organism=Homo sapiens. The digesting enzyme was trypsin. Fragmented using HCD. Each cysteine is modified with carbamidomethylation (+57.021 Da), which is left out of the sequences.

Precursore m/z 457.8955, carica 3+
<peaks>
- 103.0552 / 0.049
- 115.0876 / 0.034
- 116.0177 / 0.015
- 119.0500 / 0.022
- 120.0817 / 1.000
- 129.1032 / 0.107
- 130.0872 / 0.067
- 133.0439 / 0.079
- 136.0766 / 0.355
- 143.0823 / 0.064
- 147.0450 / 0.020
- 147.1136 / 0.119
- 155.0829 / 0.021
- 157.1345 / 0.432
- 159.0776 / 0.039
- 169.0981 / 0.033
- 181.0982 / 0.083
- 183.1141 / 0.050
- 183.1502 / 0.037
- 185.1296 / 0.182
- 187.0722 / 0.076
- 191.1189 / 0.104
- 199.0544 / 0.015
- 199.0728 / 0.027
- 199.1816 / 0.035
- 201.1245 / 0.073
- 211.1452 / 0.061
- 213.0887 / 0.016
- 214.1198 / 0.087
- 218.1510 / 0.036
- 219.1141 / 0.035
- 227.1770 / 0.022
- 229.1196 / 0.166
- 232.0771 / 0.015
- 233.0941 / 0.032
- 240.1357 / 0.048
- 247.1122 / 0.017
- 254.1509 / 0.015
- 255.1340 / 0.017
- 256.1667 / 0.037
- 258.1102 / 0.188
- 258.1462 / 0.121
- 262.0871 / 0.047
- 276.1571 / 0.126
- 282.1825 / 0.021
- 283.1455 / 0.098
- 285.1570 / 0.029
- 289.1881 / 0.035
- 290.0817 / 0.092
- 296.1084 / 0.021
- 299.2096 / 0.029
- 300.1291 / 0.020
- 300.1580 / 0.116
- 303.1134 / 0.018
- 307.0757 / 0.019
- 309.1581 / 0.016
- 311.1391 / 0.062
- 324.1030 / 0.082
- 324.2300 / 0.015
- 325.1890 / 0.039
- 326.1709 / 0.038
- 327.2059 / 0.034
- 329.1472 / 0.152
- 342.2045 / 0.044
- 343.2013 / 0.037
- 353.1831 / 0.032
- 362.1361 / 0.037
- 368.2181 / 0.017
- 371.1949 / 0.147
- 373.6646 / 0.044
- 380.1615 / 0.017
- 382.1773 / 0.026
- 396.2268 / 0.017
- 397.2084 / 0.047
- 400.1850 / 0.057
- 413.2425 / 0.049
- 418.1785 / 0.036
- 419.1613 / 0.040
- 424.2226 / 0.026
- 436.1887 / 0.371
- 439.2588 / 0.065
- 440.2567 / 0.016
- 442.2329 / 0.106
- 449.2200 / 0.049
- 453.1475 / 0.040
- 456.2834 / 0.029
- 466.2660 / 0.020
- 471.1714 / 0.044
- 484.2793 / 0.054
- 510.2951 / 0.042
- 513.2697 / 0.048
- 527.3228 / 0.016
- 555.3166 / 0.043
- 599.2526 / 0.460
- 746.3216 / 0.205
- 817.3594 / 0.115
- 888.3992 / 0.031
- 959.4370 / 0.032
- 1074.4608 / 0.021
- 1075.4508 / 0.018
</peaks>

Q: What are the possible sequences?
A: ALLDAAAFYCEK
Estimated probability: 99%

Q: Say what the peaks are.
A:
ion	m/z
y1	147.11
y2	276.16
y3	436.19
y4	599.25
y4 2+	300.13
y5	746.32
y5 2+	373.66
y6	817.36
y7	888.40
y8	959.44
y9	1074.46
b2	185.13
b4	413.24
b5	484.28
b6	555.32
y1-H2O	129.10
y1-NH3	130.09
y2-H2O	258.15
y3-H2O	418.18
y3-NH3	419.16
b5-H2O	466.27
a2	157.13
a5	456.28
a6	527.32
int(AA-CO)	115.09
int(AA)	143.08
int(DA-CO)	159.08
int(DA)	187.07
int(AF-CO)	191.12
int(LL-CO)	199.18
int(LD-CO)	201.12
int(AAA)	214.12
int(AF)	219.11
int(LL)	227.18
int(LD)	229.12
int(DAA)	258.11
int(CE-CO)	262.09
int(FY-CO)	283.15
int(CE)	290.08
int(YC-CO)	296.11
int(LDA)	300.16
int(FY)	311.14
int(YC)	324.10
int(DAAA)	329.15
int(LLD)	342.20
int(LDAA)	371.19
int(AFY)	382.18
int(YCE)	453.15
int(FYC)	471.17
imm. F	120.08
imm. C(cam)	133.04
imm. Y	136.08

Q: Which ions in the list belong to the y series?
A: y1, y2, y3, y4, y5, y6, y7, y8 and y9.

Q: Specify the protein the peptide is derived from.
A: Formimidoyltransferase-cyclodeaminase (FTCD, O95954), residues 277 to 288.

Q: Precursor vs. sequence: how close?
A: The mass error is +7.7 ppm, as the calculated m/z is 457.8920.